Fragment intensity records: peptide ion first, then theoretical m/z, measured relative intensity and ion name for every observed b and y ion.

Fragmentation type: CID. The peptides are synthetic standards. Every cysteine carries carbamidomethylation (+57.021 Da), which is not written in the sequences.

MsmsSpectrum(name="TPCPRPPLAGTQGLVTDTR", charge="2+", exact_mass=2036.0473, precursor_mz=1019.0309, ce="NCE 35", mz=np.array([359.138, 391.194, 456.191, 492.241, 591.310, 612.292, 616.336, 704.394, 709.345, 713.388, 723.880, 761.415, 773.414, 791.439, 806.398, 823.938, 839.965, 881.451, 889.474, 919.981, 968.507, 990.519, 990.521, 1047.540, 1047.543, 1118.580, 1148.588, 1231.664, 1276.647, 1328.717, 1333.668, 1425.770, 1446.752, 1545.821, 1646.868, 1678.923, 1761.895, 1838.954, 1862.943]), intensity=np.array([1, 4, 1, 2, 2, 14, 3, 4, 2, 3, 3, 8, 1, 4, 1, 3, 15, 12, 6, 30, 16, 10, 10, 6, 6, 6, 2, 1, 4, 1, 2, 34, 4, 5, 3, 3, 100, 1, 3]), ann=["b3", "y3", "b4", "y4", "y5", "b5", "y12++", "y6", "b6", "y14++", "b14++", "y7", "b15++", "y15++", "b7", "b16++", "y16++", "b17++", "y8", "y17++", "y18++", "b9", "y9", "b10", "y10", "y11", "b11", "y12", "b12", "y13", "b13", "y14", "b14", "b15", "b16", "y16", "b17", "y17", "b18"])

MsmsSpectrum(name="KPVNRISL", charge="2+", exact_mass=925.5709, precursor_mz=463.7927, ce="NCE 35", mz=np.array([132.102, 219.134, 220.137, 226.155, 298.187, 325.223, 332.218, 351.219, 354.729, 398.245, 399.745, 439.266, 488.319, 595.367, 602.362, 701.430, 708.452, 795.484, 798.483]), intensity=np.array([1, 4, 1, 5, 2, 2, 1, 1, 5, 24, 61, 1, 2, 1, 17, 22, 2, 1, 100]), ann=["y1", "y2", "b4++", "b2", "b5++", "b3", "y3", "y6++", "b6++", "b7++", "y7++", "b4", "y4", "b5", "y5", "y6", "b6", "b7", "y7"])

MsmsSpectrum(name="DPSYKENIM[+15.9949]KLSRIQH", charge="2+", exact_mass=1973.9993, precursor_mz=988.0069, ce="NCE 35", mz=np.array([284.135, 300.119, 397.219, 463.182, 474.227, 553.320, 571.329, 591.277, 628.351, 640.353, 668.334, 692.872, 711.850, 720.320, 753.437, 756.919, 789.901, 834.363, 838.451, 846.443, 881.532, 881.967, 910.472, 930.493, 947.447, 1028.567, 1094.482, 1141.651, 1222.577, 1255.694, 1335.661, 1384.737, 1422.693, 1512.832, 1578.794, 1675.895, 1691.879, 1819.937]), intensity=np.array([1, 1, 1, 1, 1, 1, 1, 1, 1, 2, 1, 1, 1, 3, 2, 1, 1, 1, 2, 2, 8, 8, 8, 100, 8, 1, 1, 1, 1, 2, 1, 1, 1, 1, 1, 1, 1, 1]), ann=["y2", "b3", "y3", "b4", "b8++", "y4", "y9++", "b5", "y10++", "y5", "b11++", "y11++", "b12++", "b6", "y6", "y12++", "b13++", "b7", "y13++", "b14++", "y7", "y14++", "b15++", "y15++", "b8", "y8", "b9", "y9", "b10", "y10", "b11", "y11", "b12", "y12", "b13", "y13", "b14", "b15"])

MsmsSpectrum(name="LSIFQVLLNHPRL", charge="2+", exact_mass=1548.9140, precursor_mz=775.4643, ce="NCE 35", mz=np.array([288.203, 314.207, 375.224, 385.256, 461.276, 481.301, 522.315, 545.330, 583.340, 589.334, 618.864, 636.358, 675.406, 688.403, 709.917, 718.922, 749.442, 801.487, 862.526, 914.571, 961.594, 1028.614, 1089.653, 1165.673, 1236.721, 1262.726, 1349.805, 1418.827, 1436.837]), intensity=np.array([7, 3, 4, 79, 4, 4, 54, 15, 5, 5, 31, 61, 28, 20, 100, 72, 65, 8, 85, 11, 53, 12, 25, 64, 14, 2, 2, 1, 1]), ann=["y2", "b3", "y6++", "y3", "b4", "y8++", "y4", "y9++", "b10++", "b5", "y10++", "y5", "y11++", "b6", "b12++", "y12++", "y6", "b7", "y7", "b8", "y8", "b9", "y9", "b10", "y10", "b11", "y11", "b12", "y12"])